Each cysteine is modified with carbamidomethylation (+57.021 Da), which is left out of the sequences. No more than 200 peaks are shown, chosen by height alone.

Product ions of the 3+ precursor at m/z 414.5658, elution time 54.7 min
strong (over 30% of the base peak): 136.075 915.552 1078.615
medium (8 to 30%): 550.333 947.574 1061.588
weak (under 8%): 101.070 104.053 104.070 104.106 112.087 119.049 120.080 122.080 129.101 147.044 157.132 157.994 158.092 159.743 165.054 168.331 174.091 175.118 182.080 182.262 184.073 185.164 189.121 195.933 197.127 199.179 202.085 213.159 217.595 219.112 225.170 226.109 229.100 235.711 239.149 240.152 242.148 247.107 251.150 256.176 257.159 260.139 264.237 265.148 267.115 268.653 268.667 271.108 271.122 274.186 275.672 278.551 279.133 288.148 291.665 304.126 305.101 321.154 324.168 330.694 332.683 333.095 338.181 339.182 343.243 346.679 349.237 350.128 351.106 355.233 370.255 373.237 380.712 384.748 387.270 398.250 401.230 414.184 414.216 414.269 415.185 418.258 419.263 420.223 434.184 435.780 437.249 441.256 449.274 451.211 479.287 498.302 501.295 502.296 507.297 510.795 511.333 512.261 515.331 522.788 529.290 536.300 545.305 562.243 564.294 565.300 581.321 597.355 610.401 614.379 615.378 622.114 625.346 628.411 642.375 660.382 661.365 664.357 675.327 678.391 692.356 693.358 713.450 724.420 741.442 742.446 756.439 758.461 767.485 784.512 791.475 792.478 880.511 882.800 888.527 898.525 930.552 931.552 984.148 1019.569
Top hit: YMRLQLVRY (prob. 99%)
Modifications: none
Elemental formula: C57H92N16O13S
Matched intensity: 65%
Backbone bonds with an ion: 8 of 8
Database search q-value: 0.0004
Protein: Histone H4 transcription factor (HINFP, Q9BQA5)
Position in protein: 388-396
Neutral mass: 1240.676 Da
Assigned peaks: 101.070 -> Q immonium, 104.053 -> M immonium, 112.087 -> R-NH3 immonium, 136.075 -> Y immonium, 182.080 -> y1, 185.164 -> internal LV-CO, 213.159 -> internal LV, 217.595 -> b3-NH3²⁺, 226.109 -> b3²⁺, 242.148 -> internal LQ, 256.176 -> internal VR, 267.115 -> a2, 275.672 -> y4²⁺, 288.148 -> internal MR, 321.154 -> y2-NH3, 338.181 -> y2, 339.182 -> y2 M+1, 346.679 -> b5²⁺, 355.233 -> internal LQL, 398.250 -> internal RLQ, 401.230 -> internal MRL, 420.223 -> y3-NH3, 434.184 -> b3-NH3, 437.249 -> y3, 451.211 -> b3, 511.333 -> internal RLQL, 529.290 -> internal MRLQ, 536.300 -> a4, 550.333 -> y4, 564.294 -> b4, 565.300 -> b4 M+1, 661.365 -> y5-NH3, 664.357 -> a5, 675.327 -> b5-NH3, 678.391 -> y5, 692.356 -> b5, 693.358 -> b5 M+1, 791.475 -> y6, 792.478 -> y6 M+1, 930.552 -> y7-NH3, 931.552 -> y7-NH3 M+1, 947.574 -> y7, 1061.588 -> y8-NH3, 1078.615 -> y8

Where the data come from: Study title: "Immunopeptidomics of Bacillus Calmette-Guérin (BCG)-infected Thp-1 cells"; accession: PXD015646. Sample details: organism: Homo sapiens infected with Mycobacterium bovis BCG; strain: THP-1; material: macrophage-like cells (PMA-differentiated); treatment: infection with BCG-GFP; extract: HLA class I-bound peptides (W6/32 immunoprecipitation); fraction: pooled odd HPLC fractions. No protease digestion was performed before the peptides were measured. The measurements were made on Orbitrap Fusion Lumos.